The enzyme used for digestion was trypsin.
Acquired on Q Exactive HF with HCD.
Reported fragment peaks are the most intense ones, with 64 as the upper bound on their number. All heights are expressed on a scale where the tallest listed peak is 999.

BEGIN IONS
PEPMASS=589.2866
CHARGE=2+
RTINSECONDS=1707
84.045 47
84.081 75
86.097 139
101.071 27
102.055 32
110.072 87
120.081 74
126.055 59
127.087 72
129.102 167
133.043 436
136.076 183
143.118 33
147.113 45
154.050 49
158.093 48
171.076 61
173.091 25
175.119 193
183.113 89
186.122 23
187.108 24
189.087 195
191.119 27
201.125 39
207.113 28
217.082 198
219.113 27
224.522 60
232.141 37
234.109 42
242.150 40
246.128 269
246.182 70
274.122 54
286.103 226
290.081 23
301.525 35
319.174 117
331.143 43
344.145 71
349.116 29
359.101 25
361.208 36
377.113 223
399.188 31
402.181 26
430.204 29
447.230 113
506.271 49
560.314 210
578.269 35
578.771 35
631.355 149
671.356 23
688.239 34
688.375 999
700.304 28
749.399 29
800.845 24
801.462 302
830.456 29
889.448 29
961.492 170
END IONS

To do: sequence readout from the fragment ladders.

A neutral mass of 1176.559 Da follows from the precursor at m/z 589.2866 with charge 2+.

y ladder, starting at 19.018 for water plus a proton, read from the C-terminus:
y1 175.119: +156.101 = R
y2 232.141: +57.022 = G
y3 319.174: +87.033 = S
y4 447.230: +128.056 = Q
y5 560.314: +113.084 = L/I
y6 631.355: +71.041 = A
y7 688.375: +57.020 = G
y8 801.462: +113.087 = L/I
y9 961.492: +160.030 = C(+57.02)
Between the last y ion and the whole peptide (MH+): 216.07 = maybe D + T, or E + S; order not shown

The b series goes from the N-terminus, and its starting value is a proton (1.007):
b2 217.082: +216.075 = maybe D + T, or E + S; order not shown
b3 377.113: +160.031 = C(+57.02)

So far the sequence reads (216.075 Da)C[Carbamidomethyl]LGALQSGR, with masses in place of the unread parts. Each L may be isoleucine.

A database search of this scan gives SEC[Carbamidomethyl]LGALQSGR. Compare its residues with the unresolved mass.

- SE: calculated 216.075, observed 216.075
The peptide's calculated mass is 1176.556 Da.

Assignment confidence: 0.99
Peak annotations: 175.119 [y1], 232.141 [y2], 319.174 [y3], 447.230 [y4], 560.314 [y5], 631.355 [y6], 688.375 [y7], 801.462 [y8], 961.492 [y9], 217.082 [b2], 377.113 [b3], 158.093 [y1-NH3], 430.204 [y4-NH3], 671.356 [y7-NH3], 359.101 [b3-H2O], 189.087 [a2], 349.116 [a3], 242.150 [internal LQ], 246.128 [internal C[Carbamidomethyl]L-CO], 274.122 [internal C[Carbamidomethyl]L], 290.081 [internal EC[Carbamidomethyl]], 331.143 [internal C[Carbamidomethyl]LG], 402.181 [internal C[Carbamidomethyl]LGA], 84.045 [immonium E-H2O], 86.097 [immonium L/I], 101.071 [immonium Q], 102.055 [immonium E], 133.043 [immonium C(cam)]